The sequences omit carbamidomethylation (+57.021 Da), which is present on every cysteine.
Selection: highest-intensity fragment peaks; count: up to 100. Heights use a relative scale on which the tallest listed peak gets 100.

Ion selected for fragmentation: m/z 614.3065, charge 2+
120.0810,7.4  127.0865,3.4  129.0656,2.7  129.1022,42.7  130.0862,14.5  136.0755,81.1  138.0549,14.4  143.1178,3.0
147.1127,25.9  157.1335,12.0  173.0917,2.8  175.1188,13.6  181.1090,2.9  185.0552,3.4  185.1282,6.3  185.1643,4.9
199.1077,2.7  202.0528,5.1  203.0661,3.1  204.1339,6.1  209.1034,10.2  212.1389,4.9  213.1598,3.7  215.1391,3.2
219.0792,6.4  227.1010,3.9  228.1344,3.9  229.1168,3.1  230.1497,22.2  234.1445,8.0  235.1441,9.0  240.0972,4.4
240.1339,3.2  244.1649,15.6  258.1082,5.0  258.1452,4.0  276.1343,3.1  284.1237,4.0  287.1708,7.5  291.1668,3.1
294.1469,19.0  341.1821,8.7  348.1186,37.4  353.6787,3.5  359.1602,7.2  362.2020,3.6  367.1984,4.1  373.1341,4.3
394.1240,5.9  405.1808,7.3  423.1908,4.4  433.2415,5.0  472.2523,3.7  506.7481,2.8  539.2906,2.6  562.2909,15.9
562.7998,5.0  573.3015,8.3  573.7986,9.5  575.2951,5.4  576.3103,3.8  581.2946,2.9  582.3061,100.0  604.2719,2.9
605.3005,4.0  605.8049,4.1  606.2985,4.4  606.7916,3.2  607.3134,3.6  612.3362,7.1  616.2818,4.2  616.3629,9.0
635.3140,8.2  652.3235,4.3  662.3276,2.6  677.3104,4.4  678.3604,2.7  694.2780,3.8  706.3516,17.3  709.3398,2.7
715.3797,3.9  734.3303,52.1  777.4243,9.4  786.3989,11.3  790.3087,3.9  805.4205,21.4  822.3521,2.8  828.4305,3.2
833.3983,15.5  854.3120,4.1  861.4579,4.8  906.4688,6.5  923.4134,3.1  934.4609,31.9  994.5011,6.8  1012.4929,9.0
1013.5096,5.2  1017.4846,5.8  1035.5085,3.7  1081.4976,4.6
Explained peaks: 147.1127 (y1+ +K); 294.1469 (y2+ +M[+15.9949]); 423.1908 (y3+ +E); 472.2523 (b4+); 635.3140 (b5+ +Y); 706.3516 (b6+ +A); 353.6787 (b6++); 805.4205 (b7+ +V); 934.4609 (b8+ +E); 1081.4976 (b9+ +M[+15.9949]); 129.1022 (y1-H2O+); 130.0862 (y1-NH3+); 230.1497 (y2-CH4SO+); 405.1808 (y3-H2O+); 678.3604 (a6+); 777.4243 (a7+); 906.4688 (a8+); 582.3061 (precursor-CH4SO++); 605.3005 (precursor-H2O++); 136.0755 (imm. Y); 605.8049 (precursor-H2O++ isotope)
Peptide call: RSDLYAVEM[+15.9949]K [confident]
Elemental formula: C52H86N14O18S | Intensity explained: 46% | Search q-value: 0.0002 | Source protein: Omega-amidase NIT2 (NIT2, Q9NQR4) | Position in protein: 265-274 | Protein's organism: Homo sapiens | Measured neutral mass: 1226.598 Da | Order taken from the database: R1-L4

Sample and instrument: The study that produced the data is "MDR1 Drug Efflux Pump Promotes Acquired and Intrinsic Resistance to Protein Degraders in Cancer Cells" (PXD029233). The analysed material came from Homo sapiens. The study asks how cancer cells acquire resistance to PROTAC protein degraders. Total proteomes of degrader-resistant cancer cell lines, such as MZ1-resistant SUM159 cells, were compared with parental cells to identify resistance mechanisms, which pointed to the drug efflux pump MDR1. Conditions of this sample: strain: SUM159; material: cancer cells; resistance: MZ1-resistant; extract: total proteome. Protease: trypsin. Precursor fragmentation: HCD.